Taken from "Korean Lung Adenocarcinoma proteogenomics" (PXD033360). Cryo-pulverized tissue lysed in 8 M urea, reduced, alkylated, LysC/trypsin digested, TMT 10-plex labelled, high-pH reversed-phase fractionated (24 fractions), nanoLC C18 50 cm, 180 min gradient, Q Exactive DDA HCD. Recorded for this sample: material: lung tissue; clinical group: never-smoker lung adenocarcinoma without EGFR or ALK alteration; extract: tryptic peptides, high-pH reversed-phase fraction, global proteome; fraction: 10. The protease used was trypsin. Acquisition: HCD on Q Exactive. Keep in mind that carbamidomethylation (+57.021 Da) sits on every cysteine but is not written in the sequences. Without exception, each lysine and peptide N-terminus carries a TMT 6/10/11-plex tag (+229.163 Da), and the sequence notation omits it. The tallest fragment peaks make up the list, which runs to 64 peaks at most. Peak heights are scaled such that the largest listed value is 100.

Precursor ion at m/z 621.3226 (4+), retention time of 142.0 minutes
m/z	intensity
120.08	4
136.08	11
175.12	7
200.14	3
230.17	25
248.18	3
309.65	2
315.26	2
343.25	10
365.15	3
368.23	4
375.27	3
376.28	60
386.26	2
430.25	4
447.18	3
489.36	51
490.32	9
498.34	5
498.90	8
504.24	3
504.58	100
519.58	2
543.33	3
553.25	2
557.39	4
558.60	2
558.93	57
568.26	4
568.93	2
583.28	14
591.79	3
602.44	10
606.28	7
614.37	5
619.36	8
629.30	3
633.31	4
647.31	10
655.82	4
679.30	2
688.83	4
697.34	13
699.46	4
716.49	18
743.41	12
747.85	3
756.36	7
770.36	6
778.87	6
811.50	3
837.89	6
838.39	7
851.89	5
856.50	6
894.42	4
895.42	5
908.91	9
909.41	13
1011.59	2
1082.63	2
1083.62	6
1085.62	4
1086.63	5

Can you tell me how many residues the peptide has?
A total of 15 residues.

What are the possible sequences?
LFECDRDQM[+15.9949]YYNLLK (90%)

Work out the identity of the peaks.
120.08 is imm. F; 136.08 is imm. Y; 230.17 is intact tag; 315.26 is a1; 343.25 is b1; 376.28 is y1; 489.36 is y2; 490.32 is b2; 583.28 is b7(2+); 602.44 is y3; 619.36 is b3; 647.31 is b8(2+); 699.46 is y4-NH3; 716.49 is y4; 894.42 is b5
Probable second peptide in the scan: AELAELPLR [z=2] - 175.12 is y1; 430.25 is b2; 498.34 is y4; 543.33 is b3; 614.37 is b4; 743.41 is b5; 811.50 is y7; 856.50 is b6